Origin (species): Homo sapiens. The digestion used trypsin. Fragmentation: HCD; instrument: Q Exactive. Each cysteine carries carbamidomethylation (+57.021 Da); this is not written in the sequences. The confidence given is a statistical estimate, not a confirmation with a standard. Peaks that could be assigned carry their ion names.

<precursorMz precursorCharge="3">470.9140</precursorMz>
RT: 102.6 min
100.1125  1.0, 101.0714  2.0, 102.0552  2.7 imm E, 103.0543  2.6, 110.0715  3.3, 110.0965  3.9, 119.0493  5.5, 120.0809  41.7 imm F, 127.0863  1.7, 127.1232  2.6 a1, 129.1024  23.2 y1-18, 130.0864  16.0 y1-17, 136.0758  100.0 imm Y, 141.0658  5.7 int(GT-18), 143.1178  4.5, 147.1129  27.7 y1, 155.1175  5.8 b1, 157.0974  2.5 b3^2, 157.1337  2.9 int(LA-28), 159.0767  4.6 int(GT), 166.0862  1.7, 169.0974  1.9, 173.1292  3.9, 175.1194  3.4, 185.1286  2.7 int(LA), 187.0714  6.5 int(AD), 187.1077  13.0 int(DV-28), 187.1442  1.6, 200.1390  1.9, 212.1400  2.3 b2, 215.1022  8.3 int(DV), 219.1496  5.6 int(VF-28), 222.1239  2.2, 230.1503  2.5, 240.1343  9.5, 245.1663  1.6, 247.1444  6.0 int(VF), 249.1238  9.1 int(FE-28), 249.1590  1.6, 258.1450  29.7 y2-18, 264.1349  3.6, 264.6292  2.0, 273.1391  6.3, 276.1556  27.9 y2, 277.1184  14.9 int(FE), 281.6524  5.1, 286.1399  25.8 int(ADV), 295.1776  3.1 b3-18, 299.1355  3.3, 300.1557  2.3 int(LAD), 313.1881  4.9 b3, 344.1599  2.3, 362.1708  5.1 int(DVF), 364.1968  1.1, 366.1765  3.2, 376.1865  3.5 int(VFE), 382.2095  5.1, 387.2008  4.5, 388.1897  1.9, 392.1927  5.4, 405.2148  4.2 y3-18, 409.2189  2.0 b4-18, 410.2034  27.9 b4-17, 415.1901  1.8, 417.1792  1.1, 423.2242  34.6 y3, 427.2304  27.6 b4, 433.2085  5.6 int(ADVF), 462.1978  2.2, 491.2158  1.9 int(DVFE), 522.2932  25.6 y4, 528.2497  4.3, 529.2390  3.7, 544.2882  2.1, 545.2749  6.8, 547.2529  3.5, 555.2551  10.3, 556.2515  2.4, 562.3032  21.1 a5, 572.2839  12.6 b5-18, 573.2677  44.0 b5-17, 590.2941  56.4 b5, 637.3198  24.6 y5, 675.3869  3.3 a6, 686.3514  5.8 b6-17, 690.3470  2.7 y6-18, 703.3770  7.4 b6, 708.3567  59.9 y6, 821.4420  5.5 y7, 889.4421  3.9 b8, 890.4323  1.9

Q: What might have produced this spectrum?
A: [+26.0157]-KGTNYLADVFEK [good, 90%]

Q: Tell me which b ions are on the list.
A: b1, b2, b3, b4, b5, b6 and b8.

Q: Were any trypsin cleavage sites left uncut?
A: 1 missed: after K1.

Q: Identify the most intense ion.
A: The peak at m/z 136.0758 comes from imm Y, that is, the immonium ion of tyrosine.

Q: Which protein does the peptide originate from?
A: Protein S100-A7 (S100A7, P31151), residues 50 to 61.